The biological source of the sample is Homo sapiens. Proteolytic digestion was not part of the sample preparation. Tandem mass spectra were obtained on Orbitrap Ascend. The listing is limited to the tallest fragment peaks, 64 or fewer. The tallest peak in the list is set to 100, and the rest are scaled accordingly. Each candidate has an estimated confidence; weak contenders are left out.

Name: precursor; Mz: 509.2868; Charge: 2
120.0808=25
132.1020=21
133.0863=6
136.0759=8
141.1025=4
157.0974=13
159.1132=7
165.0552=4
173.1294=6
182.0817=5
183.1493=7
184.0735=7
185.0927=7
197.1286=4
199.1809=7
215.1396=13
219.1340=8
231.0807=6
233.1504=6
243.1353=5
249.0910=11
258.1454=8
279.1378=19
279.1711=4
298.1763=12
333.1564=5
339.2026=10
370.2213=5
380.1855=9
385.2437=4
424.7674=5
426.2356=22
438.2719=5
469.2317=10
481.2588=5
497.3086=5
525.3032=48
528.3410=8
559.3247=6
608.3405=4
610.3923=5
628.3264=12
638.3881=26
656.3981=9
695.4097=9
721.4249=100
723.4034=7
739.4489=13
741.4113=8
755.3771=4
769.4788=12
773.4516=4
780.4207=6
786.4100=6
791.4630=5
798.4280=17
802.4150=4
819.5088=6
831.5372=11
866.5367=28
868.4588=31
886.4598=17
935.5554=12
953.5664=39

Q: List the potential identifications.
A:
#1 SPLQVITM[Oxidation]L: confident, 99%

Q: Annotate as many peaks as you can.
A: 132.1020: y1, 157.0974: a2, 185.0927: b2, 215.1396: y2-CH4SO, 231.0807: int. TM[Oxidation]-H2O, 249.0910: int. TM[Oxidation], 279.1378: y2, 298.1763: b3, 339.2026: int. PLQ, 380.1855: y3, 426.2356: b4, 438.2719: int. PLQV, 497.3086: a5, 525.3032: b5, 528.3410: y5-CH4SO, 610.3923: a6, 638.3881: b6, 656.3981: y6-CH4SO, 721.4249: b7-H2O, 769.4788: y7-CH4SO, 866.5367: y8-CH4SO, 868.4588: b8-H2O